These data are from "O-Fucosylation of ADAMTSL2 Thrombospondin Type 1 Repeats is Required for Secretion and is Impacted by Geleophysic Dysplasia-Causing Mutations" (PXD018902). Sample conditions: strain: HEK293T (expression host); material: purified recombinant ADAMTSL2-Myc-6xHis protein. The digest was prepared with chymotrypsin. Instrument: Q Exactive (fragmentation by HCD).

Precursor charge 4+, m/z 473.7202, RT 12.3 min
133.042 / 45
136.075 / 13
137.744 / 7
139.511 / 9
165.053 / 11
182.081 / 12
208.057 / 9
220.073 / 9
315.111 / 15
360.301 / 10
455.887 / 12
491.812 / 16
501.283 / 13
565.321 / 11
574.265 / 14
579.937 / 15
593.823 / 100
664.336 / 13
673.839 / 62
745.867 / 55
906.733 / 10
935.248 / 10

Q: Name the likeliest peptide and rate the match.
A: GPC(cam)SGSC(cam)GQGRTIRHVY (99%)

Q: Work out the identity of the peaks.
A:
| m/z | ion |
|---|---|
| 133.04 | immonium C(cam) |
| 136.08 | immonium Y |
| 182.08 | y1 |
| 315.11 | b3 |
| 501.28 | y8^2+ |
| 579.94 | y15^3+ |
| 593.82 | y10^2+ |
| 673.84 | y11^2+ |
| 745.87 | y13^2+ |

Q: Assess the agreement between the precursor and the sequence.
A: Using the theoretical m/z of 473.7217, one obtains an error of -3.2 ppm.

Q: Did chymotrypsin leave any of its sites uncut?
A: Missed cleavages: none.

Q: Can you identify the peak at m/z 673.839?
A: Assignment for m/z 673.839: y11^2+, i.e. the last 11 residues (CGQGRTIRHVY), charge 2+.

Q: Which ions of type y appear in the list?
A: y1, y8, y10, y11, y13 and y15.